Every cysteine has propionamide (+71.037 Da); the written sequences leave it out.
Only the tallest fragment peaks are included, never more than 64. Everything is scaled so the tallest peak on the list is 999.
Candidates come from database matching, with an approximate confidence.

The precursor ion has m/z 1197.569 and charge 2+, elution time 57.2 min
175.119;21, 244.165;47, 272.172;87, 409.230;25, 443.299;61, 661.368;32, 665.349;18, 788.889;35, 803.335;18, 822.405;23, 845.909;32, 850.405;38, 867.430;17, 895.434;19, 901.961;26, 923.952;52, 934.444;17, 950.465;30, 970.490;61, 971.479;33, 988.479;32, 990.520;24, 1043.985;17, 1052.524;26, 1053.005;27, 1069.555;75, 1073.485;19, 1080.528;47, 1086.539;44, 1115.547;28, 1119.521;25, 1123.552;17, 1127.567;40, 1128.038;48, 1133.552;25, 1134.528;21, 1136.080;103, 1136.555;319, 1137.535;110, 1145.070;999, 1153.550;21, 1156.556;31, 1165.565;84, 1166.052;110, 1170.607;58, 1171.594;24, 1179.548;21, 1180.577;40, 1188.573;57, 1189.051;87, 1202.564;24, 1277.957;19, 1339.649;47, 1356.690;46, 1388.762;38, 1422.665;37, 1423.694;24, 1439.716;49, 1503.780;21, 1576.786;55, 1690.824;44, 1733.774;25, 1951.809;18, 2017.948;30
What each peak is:
* 244.165 = y2 +PK
* 443.299 = y4 +AK
* 661.368 = y5 +W(diox)
* 990.520 = y8 +TLD
* 1388.762 = y12
* 1503.780 = y13 +D
* 901.961 = y16(2+) +GEI
* 1733.774 = b16
* 1951.809 = b17 +W(diox)
* 950.465 = y17-H2O(2+)
* 1165.565 = precursor-CH4SO(2+)
* 1188.573 = precursor-H2O(2+)
* 1189.051 = precursor-NH3(2+)
Candidate: EAM(ox)EDGEIDGNKVTLDW(diox)AKPK [0.40]

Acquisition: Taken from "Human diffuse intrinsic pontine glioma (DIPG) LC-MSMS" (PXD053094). The biological source of the sample is Homo sapiens. Conditions of this sample: material: anti-Flag immunoprecipitate from whole-cell lysate; extract: Flag affinity pull-down, SDS-PAGE gel bands. Peptides were generated by digestion with trypsin. Fragment spectra were generated by HCD and measured on Q Exactive HF.